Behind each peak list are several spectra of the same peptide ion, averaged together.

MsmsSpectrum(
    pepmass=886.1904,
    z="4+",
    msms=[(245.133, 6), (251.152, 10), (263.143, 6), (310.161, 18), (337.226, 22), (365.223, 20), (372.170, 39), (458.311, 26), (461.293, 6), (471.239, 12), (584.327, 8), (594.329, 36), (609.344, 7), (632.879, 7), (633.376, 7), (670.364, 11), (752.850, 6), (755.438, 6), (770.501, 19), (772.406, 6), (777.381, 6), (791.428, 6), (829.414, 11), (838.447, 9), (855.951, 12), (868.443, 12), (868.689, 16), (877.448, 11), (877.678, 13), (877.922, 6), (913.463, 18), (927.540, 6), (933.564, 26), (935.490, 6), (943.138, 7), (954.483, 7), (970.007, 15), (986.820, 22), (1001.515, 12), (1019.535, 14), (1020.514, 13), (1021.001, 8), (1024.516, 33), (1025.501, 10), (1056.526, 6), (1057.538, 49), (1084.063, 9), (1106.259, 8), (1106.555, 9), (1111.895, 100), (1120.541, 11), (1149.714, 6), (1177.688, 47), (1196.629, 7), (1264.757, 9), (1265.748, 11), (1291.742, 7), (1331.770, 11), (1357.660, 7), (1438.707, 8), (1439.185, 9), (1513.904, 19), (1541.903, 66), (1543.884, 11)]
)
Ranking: {"AHYVLMNVEAPQEVIDELETTFRFNDAVIR with a sodium ion in place of a proton (+21.982 Da) (unlocalised)": "confident, 99%"}
Species: Escherichia coli
Annotation:
  245.133 int. LM
  263.143 int. YV
  372.170 b3
  458.311 y4
  471.239 b4
  584.327 b5
  670.364 y11++
  752.850 b13++
  791.428 y13++
  829.414 b7
  855.951 y14++
  868.443 y29++++
  868.689 y29++++ isotope
  913.463 y15++
  943.138 y24+++
  970.007 y16++
  986.820 y25+++
  1019.535 y17++
  1024.516 y26+++
  1057.538 y27+++
  1084.063 y18++
  1111.895 y28+++
  1196.629 y20++

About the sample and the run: Organism(s): Escherichia coli. Fragmentation was carried out by HCD.